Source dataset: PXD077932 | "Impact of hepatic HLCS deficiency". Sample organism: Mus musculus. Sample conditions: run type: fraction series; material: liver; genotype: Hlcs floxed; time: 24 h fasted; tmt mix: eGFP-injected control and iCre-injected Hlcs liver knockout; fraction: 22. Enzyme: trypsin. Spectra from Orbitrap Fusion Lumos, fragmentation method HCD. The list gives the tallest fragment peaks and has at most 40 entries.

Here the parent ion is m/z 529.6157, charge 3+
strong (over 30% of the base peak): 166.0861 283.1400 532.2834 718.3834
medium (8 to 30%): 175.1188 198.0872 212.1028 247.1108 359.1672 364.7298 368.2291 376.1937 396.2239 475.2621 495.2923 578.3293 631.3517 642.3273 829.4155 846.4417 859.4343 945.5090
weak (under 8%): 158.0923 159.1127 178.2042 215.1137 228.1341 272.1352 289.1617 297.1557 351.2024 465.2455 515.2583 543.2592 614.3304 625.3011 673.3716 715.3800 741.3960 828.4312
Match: VM[Oxidation]PNAIVQSVGVSGGR
Certainty: secure
Precursor error: +0.4 ppm | Precursor neutral mass: 1585.825 Da | Order not shown by the fragments: V1-M2, P3-I6
Peak labels:
ion	m/z
y1+	175.1188
y3+	289.1617
y4+	376.1937
y5+	475.2621
y6+	532.2834
y7+	631.3517
y8+	718.3834
y9+	846.4417
y10+	945.5090
b2+	247.1108
b6+	642.3273
b7+	741.3960
y1-NH3+	158.0923
y2-NH3+	215.1137
y3-NH3+	272.1352
y4-NH3+	359.1672
y6-NH3+	515.2583
y7-NH3+	614.3304
y9-H2O+	828.4312
y9-NH3+	829.4155
b5-CH4SO+	465.2455
b6-CH4SO+	578.3293
b6-NH3+	625.3011
int. PN	212.1028
int. VQ	228.1341
int. PNA	283.1400
int. PNAI	396.2239
int. PNAIV	495.2923